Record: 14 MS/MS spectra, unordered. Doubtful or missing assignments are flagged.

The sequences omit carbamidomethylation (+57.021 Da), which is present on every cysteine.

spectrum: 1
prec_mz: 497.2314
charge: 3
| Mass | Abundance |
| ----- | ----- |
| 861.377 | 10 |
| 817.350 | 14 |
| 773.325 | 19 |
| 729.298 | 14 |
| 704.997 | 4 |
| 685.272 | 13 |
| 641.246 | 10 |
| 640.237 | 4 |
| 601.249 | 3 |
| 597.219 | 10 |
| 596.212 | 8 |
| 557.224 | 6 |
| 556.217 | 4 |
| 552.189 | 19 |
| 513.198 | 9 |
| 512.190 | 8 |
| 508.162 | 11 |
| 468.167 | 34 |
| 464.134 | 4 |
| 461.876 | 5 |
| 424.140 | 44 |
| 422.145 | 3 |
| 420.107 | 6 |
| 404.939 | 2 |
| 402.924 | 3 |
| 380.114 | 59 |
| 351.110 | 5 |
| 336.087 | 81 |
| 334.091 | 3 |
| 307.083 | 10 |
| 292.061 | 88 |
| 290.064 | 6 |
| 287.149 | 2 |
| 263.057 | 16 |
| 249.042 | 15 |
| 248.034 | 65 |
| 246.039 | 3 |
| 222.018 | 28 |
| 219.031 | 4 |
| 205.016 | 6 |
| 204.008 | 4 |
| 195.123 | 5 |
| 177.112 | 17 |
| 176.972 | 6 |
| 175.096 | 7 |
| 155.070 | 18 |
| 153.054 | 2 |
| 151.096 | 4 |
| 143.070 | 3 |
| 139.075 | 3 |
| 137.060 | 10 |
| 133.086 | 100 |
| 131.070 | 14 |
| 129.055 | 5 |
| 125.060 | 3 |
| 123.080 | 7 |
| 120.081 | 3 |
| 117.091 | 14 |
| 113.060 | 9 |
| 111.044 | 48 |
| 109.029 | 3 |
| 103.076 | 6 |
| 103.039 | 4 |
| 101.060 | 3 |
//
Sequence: no reliable match

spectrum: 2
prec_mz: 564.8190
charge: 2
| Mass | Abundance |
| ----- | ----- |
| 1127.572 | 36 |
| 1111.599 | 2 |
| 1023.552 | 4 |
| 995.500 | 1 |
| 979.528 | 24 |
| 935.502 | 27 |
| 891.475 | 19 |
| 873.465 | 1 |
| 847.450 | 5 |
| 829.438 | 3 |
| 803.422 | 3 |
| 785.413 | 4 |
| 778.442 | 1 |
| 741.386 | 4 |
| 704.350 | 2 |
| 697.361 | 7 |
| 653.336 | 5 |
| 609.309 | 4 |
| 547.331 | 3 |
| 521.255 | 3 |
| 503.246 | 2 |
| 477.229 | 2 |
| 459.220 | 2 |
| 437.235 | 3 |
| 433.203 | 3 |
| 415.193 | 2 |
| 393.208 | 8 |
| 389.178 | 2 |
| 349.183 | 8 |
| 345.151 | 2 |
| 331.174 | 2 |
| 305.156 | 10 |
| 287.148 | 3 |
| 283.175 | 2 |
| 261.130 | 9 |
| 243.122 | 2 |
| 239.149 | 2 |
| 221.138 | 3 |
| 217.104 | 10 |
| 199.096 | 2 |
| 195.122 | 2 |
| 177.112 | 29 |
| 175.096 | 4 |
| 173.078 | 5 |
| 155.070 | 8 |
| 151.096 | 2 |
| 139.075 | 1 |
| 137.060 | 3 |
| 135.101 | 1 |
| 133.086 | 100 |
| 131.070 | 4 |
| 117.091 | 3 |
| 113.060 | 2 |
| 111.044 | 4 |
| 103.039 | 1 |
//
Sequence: no reliable match

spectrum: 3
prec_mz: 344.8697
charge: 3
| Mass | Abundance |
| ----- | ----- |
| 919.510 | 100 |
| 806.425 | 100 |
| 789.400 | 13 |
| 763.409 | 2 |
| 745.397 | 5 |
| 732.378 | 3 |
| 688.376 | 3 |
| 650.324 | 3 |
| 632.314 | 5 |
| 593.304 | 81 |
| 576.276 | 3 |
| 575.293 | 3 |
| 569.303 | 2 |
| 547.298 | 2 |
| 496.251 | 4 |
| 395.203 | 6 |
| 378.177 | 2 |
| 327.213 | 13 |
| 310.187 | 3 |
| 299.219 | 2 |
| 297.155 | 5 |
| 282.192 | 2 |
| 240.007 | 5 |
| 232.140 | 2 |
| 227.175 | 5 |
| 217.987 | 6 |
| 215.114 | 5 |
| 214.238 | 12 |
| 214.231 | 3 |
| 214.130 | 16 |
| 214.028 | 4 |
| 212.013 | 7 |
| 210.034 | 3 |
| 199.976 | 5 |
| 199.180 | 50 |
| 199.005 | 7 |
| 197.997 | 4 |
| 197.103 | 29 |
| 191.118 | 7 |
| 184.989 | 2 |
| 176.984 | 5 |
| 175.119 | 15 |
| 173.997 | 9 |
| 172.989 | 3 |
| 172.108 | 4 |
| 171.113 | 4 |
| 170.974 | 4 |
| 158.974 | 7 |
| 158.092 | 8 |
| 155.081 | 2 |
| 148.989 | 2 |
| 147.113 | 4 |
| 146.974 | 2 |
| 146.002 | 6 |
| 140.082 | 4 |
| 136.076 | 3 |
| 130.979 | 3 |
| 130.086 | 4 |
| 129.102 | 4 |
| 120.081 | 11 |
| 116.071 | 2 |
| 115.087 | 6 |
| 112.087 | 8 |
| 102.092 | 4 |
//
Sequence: LLGRPTYGR, probability 99%
Modifications: none; Elemental formula: C46H77N15O12; Mass error: -0.3 ppm; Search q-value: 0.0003
What each peak is: 112.087 -> imm(R-17), 136.076 -> imm(Y), 158.092 -> y1-17, 171.113 -> int(LG), 175.119 -> y1, 199.180 -> a2, 214.130 -> y2-18, 215.114 -> y2-17, 227.175 -> b2, 232.140 -> y2, 297.155 -> y5^2, 327.213 -> int(LGR), 378.177 -> y3-17, 395.203 -> y3, 496.251 -> y4, 575.293 -> y5-18, 576.276 -> y5-17, 593.304 -> y5, 732.378 -> y6-17, 789.400 -> y7-17, 806.425 -> y7, 919.510 -> y8

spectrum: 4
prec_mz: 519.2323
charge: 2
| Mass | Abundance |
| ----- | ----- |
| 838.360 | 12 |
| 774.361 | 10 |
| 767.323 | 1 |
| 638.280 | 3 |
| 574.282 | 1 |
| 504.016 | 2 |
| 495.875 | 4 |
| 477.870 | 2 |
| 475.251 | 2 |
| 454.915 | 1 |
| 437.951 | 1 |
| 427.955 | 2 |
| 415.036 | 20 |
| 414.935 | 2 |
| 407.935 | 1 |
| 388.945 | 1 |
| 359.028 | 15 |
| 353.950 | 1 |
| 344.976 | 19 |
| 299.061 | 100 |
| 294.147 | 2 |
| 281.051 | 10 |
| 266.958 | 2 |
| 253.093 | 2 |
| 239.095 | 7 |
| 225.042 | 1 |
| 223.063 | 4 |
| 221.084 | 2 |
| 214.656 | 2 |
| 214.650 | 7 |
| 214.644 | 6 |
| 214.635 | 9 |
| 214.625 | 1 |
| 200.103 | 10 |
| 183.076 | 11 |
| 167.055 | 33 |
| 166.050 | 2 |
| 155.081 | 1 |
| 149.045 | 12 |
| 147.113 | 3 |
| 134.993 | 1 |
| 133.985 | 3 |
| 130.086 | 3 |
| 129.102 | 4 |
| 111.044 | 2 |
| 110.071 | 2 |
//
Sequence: AQAETNEM[Oxidation]K, probability 90%
Modifications: oxidation on M8; Elemental formula: C40H68N12O18S; Mass error: +0.5 ppm; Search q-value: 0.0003
What each peak is: 129.102 -> y1-18, 130.086 -> y1-17, 147.113 -> y1, 183.076 -> b2-17, 200.103 -> b2, 294.147 -> y2, 574.282 -> y5-64, 638.280 -> y5, 767.323 -> y6, 774.361 -> y7-64, 838.360 -> y7

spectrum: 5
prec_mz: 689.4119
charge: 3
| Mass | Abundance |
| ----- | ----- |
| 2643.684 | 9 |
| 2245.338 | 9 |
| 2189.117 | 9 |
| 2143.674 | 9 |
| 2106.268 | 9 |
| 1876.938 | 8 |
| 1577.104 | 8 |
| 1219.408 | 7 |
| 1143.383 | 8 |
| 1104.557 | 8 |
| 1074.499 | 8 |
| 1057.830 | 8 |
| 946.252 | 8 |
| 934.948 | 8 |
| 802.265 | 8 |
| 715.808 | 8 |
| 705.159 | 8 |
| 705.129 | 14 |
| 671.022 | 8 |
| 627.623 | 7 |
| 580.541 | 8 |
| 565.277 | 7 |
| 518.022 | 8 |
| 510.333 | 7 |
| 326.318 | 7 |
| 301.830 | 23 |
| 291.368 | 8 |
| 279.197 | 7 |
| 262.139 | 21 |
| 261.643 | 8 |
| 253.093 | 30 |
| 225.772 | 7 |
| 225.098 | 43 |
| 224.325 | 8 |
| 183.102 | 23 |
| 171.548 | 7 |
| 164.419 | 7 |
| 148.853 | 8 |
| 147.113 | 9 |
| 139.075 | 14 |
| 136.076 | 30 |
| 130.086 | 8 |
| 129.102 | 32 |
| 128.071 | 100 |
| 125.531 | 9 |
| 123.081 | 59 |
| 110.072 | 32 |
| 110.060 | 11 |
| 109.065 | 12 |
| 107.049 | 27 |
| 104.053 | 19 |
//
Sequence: KPIKIGGITGVALEINSIDK, probability 60%
What each peak is: 129.102 -> y1-18, 130.086 -> y1-17, 147.113 -> y1, 262.139 -> y2

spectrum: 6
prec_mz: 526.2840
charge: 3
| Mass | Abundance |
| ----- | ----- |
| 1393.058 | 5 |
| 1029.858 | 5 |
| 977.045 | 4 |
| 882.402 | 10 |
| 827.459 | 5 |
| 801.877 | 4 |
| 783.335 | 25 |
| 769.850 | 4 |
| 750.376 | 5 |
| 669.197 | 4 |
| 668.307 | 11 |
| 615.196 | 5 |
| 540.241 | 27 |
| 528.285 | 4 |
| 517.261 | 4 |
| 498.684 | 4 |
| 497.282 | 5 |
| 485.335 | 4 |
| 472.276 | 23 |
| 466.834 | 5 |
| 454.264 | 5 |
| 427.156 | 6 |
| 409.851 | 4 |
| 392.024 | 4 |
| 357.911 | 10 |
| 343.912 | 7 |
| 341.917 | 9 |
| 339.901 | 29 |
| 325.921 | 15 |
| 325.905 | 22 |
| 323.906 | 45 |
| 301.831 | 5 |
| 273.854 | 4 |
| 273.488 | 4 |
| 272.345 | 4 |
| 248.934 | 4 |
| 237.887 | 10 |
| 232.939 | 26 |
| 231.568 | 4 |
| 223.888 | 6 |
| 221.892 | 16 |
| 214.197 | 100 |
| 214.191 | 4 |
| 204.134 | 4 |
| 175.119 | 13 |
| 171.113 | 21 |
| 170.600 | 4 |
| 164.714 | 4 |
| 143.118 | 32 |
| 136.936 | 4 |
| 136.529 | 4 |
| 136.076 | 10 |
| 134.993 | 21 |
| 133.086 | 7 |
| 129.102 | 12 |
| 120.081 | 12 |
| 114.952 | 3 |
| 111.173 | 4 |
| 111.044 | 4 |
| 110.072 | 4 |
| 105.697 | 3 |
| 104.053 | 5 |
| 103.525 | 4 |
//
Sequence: SHSDLPLANAVPLDK, probability 65%
What each peak is: 110.072 -> imm(H), 129.102 -> y1-18, 427.156 -> b4, 454.264 -> y4-18, 472.276 -> y4, 540.241 -> b5, 750.376 -> b7, 827.459 -> y8

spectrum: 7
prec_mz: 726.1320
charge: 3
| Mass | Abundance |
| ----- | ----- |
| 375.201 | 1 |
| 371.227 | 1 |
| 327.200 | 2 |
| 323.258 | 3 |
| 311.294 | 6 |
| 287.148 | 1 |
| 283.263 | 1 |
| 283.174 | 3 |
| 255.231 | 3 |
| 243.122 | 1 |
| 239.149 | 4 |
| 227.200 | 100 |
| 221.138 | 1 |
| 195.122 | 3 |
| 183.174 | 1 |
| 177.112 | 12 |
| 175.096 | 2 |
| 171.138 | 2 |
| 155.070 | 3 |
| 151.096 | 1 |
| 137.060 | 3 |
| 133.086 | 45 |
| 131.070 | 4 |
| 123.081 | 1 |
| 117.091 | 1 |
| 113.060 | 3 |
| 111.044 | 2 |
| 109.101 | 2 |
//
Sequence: none found

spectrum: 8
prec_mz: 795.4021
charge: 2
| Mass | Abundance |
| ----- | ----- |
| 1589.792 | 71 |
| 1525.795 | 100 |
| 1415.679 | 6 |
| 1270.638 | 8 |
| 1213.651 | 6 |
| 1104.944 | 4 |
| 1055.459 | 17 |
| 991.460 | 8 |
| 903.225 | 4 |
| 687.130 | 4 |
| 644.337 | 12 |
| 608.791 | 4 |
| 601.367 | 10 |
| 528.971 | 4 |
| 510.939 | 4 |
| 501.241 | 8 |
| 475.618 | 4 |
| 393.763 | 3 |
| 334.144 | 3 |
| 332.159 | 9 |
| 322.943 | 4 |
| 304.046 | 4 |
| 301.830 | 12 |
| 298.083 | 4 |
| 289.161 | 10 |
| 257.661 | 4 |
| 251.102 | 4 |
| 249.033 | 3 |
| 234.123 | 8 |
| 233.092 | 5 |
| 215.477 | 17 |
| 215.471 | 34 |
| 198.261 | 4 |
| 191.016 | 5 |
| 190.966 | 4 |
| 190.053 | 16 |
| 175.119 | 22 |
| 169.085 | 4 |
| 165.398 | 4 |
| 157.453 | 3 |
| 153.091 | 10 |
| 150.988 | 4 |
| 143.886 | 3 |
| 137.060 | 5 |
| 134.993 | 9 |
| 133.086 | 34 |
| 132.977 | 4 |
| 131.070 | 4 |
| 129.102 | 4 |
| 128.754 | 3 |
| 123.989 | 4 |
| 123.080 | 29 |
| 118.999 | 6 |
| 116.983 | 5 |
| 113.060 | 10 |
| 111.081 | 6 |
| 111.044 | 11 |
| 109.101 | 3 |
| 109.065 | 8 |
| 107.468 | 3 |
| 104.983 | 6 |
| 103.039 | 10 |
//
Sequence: no reliable match

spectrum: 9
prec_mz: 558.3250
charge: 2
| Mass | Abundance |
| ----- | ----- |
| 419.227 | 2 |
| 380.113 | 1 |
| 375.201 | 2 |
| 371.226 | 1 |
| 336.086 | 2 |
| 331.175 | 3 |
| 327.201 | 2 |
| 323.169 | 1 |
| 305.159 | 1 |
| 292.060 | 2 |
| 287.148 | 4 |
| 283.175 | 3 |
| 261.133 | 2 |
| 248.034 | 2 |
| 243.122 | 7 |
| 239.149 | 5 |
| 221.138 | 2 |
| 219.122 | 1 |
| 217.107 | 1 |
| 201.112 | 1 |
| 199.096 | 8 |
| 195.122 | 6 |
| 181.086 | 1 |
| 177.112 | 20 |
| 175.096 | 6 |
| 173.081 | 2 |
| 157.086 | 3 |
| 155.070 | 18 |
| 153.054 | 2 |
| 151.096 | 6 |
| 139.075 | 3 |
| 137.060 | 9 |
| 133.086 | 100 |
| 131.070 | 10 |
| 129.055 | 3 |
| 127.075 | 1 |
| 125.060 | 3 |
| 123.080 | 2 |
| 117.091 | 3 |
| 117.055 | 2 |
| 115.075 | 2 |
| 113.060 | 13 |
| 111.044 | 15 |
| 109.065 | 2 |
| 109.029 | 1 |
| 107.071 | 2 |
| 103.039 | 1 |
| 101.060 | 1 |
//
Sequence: not identified

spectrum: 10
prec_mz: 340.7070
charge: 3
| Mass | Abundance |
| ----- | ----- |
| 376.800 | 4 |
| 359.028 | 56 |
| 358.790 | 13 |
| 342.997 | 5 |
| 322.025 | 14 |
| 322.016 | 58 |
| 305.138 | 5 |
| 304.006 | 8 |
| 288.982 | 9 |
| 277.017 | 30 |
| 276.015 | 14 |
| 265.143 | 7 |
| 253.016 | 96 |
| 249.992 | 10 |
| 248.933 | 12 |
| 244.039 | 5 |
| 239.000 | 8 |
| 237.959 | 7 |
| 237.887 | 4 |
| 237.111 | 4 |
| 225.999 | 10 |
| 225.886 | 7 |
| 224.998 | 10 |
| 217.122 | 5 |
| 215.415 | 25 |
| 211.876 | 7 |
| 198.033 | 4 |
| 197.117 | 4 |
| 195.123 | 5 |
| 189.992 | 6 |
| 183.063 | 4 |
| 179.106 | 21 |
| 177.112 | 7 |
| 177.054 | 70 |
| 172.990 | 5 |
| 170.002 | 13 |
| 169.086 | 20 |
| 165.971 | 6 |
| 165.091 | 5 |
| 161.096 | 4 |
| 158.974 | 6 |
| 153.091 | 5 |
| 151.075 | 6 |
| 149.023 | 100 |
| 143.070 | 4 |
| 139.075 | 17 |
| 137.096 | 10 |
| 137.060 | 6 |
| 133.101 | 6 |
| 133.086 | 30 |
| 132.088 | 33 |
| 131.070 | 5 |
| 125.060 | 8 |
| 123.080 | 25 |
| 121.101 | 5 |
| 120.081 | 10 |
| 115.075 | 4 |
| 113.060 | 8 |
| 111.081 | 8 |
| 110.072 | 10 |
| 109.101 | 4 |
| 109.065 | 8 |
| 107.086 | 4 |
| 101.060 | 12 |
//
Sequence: unknown

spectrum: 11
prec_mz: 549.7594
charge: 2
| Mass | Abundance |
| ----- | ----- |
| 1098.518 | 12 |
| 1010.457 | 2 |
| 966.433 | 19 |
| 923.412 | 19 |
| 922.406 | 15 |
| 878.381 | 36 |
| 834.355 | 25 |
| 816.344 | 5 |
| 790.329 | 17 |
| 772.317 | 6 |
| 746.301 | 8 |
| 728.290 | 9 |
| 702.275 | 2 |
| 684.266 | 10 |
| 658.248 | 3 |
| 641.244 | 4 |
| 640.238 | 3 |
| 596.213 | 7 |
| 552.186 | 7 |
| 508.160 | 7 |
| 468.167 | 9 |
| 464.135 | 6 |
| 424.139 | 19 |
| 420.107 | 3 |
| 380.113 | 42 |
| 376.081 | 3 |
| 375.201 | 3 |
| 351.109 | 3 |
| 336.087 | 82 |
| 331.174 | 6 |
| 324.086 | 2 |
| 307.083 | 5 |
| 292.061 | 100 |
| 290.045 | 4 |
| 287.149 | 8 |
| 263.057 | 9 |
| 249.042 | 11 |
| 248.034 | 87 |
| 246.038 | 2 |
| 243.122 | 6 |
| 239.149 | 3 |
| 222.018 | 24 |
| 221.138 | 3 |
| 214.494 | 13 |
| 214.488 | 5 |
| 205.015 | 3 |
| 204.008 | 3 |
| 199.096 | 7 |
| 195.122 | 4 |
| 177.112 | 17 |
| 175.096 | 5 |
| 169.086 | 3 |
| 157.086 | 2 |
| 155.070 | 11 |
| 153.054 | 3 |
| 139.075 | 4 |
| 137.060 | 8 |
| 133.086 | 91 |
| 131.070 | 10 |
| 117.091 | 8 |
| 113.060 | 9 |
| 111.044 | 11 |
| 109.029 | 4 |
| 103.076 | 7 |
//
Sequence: unidentified

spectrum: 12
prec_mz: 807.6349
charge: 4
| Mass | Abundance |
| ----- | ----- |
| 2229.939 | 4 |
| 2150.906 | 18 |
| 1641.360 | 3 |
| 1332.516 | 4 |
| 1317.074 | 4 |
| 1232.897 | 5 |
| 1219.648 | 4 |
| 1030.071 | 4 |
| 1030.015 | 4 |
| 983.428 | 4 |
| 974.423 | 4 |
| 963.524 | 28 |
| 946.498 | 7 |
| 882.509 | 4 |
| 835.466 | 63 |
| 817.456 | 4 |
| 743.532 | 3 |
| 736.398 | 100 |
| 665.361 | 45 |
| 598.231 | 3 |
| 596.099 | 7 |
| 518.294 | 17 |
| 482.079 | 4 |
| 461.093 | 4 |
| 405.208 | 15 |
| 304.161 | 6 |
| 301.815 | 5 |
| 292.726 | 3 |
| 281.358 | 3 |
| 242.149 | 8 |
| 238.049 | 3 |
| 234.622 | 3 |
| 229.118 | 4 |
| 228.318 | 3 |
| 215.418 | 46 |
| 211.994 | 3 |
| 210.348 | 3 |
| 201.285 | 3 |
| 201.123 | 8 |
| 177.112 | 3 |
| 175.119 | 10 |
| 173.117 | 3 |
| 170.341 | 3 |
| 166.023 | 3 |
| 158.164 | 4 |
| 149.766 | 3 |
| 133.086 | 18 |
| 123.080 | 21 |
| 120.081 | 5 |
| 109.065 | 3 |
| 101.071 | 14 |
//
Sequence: KQELM[Oxidation]TEYQAHETDTGSADLQVAFLTER, probability 90%
Modifications: oxidation on M5; Elemental formula: C137H215N37O51S; Mass error: +0.5 ppm; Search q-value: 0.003
What each peak is: 101.071 -> imm(Q), 120.081 -> b2-18^2, 175.119 -> y1, 201.123 -> int(DL-28), 229.118 -> int(DL), 242.149 -> int(LQ), 304.161 -> y2, 405.208 -> y3, 518.294 -> y4, 665.361 -> y5, 736.398 -> y6, 817.456 -> y7-18, 835.466 -> y7, 946.498 -> y8-17, 963.524 -> y8, 974.423 -> b17-18^2, 983.428 -> b17^2

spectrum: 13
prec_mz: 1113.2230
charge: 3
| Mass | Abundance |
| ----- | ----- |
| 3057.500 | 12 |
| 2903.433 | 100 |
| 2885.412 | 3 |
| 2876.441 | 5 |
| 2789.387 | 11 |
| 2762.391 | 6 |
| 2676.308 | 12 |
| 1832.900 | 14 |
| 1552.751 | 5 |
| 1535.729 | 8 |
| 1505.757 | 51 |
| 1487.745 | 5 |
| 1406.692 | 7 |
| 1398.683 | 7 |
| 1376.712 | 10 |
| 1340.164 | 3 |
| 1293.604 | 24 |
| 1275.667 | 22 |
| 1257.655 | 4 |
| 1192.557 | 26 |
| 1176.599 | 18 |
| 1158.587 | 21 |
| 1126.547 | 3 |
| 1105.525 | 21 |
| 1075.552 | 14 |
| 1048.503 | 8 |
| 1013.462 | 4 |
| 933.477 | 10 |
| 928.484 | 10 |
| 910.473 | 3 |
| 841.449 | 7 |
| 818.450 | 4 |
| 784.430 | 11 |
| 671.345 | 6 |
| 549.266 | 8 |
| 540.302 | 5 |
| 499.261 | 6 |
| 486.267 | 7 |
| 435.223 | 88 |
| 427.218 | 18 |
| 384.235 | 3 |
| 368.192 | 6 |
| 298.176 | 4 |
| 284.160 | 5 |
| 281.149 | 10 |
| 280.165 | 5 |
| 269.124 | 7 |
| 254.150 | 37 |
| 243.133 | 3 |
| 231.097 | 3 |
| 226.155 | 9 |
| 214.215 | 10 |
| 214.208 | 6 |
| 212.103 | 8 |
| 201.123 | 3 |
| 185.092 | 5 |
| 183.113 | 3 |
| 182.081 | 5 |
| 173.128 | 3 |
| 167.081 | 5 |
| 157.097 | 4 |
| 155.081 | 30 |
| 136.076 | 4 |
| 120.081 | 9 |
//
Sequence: SRLEANLGSFTVTEPSIELTSGDDRINPGVY, probability 99%
Modifications: none; Elemental formula: C144H229N39O52; Mass error: -0.1 ppm; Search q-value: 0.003
What each peak is: 120.081 -> imm(F), 136.076 -> imm(Y), 155.081 -> int(PG), 157.097 -> int(GV), 167.081 -> int(PS-18), 173.128 -> int(TV-28), 182.081 -> y1, 183.113 -> int(TV-18), 185.092 -> int(PS), 201.123 -> int(TV), 212.103 -> int(NP), 231.097 -> int(TE), 243.133 -> int(LE), 254.150 -> int(PGV), 269.124 -> int(NPG), 280.165 -> int(PSI-18), 281.149 -> y2, 298.176 -> int(PSI), 368.192 -> int(NPGV), 384.235 -> int(RIN), 427.218 -> int(VTEP), 435.223 -> y4, 486.267 -> b4, 499.261 -> int(DRIN), 540.302 -> int(PSIEL), 549.266 -> y5, 671.345 -> b6, 784.430 -> b7, 818.450 -> y7, 841.449 -> b8, 910.473 -> b9-18, 928.484 -> b9, 933.477 -> y8, 1048.503 -> y9, 1075.552 -> b10, 1105.525 -> y10, 1158.587 -> b11-18, 1176.599 -> b11, 1192.557 -> y11, 1257.655 -> b12-18, 1275.667 -> b12, 1293.604 -> y12, 1376.712 -> b13, 1406.692 -> y13, 1487.745 -> b14-18, 1505.757 -> b14, 1535.729 -> y14, 1832.900 -> y17, 2676.308 -> b25, 2789.387 -> b26, 2885.412 -> b27-18, 2903.433 -> b27, 3057.500 -> b29

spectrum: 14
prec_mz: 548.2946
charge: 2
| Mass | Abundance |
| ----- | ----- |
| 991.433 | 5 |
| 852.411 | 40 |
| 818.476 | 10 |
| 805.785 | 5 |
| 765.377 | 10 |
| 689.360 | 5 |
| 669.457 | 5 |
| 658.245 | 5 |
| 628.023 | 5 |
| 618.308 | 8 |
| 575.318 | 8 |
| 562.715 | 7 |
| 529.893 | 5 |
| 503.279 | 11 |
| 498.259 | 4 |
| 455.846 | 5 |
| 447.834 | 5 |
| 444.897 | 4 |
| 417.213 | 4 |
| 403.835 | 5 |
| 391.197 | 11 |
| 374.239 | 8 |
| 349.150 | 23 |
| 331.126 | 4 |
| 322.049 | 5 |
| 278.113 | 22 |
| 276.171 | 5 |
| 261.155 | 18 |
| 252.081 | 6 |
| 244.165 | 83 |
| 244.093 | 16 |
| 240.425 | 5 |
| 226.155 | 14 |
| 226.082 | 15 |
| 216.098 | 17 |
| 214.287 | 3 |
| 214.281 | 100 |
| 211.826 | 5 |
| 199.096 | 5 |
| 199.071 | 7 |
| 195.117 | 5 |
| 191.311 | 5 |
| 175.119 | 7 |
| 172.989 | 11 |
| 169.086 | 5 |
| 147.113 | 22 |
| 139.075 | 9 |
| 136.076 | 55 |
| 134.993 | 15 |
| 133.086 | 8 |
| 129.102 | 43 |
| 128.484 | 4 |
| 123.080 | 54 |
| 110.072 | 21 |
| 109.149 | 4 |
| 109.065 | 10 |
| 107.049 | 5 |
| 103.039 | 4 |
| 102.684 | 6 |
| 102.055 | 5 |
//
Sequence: YNAIFKDPK, probability 60%
What each peak is: 129.102 -> y1-18, 136.076 -> imm(Y), 147.113 -> y1, 226.155 -> y2-18, 244.165 -> y2, 278.113 -> b2, 349.150 -> b3, 391.197 -> int(FKD), 818.476 -> y7

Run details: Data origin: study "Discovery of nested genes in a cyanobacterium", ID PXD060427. The sample was sourced from Synechocystis sp. PCC 6803. The study combined ribosome profiling and deep proteomics to identify nested genes in the cyanobacterium Synechocystis sp. PCC 6803. FLAG-tagged proteins, including nested-gene products and their host-gene products, with sfGFP-FLAG as control, were expressed from a rhamnose-inducible plasmid and subjected to anti-FLAG co-immunoprecipitation in triplicate. enzyme=trypsin. Measurements were performed with Q Exactive HF as the instrument. The software merged each recognised isotope cluster into one peak at charge 1.